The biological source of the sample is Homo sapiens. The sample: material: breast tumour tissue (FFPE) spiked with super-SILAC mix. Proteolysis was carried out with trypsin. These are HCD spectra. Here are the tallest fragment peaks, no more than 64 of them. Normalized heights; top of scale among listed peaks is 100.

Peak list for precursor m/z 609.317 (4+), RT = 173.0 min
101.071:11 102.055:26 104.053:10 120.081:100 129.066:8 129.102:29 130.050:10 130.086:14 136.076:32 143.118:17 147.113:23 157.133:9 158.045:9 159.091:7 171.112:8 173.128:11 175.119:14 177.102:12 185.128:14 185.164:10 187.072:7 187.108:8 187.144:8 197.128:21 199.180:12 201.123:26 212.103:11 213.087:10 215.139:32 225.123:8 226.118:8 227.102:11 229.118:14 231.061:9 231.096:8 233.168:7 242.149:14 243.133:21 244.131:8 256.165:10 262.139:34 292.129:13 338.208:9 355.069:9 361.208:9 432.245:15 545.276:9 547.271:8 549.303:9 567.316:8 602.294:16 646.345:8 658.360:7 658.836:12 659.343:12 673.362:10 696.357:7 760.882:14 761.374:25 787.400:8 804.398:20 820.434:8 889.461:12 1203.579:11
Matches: {"ELLQTELSGFLDAQKDVDAVDK": "99%"}
PTMs: none
Explained intensity: 65%
Bonds covered: 12 of 21
Protein's organism: Homo sapiens
Measured neutral mass: 2433.239 Da
Stretches of unproven order: E1-L2, L3-L7, G9-F10, D12-Q14, K15-D16
Matched peaks: {"Imm-Q": 101.071, "a1": 102.055, "Imm-F": 120.081, "y1-H2O": 129.102, "y1-NH3": 130.086, "int. AV-CO": 143.118, "y1": 147.113, "int. AV": 171.112, "int. LS-CO": 173.128, "int. DA": 187.072, "int. LS": 201.123, "int. TE-H2O": 213.087, "a2": 215.139, "b2-H2O": 225.123, "int. LD": 229.118, "int. TE": 231.096, "int. LQ": 242.149, "b2": 243.133, "y2-H2O": 244.131, "y2": 262.139, "int. SGF": 292.129, "b3-H2O": 338.208, "y3": 361.208, "y4": 432.245, "y5": 547.271, "b5-H2O": 567.316, "y11²⁺": 602.294, "y6": 646.345, "y12²⁺": 658.836, "y12²⁺ 13C": 659.343, "b6-H2O": 696.357, "y14²⁺": 760.882, "y15²⁺": 804.398, "y8": 889.461, "y11": 1203.579}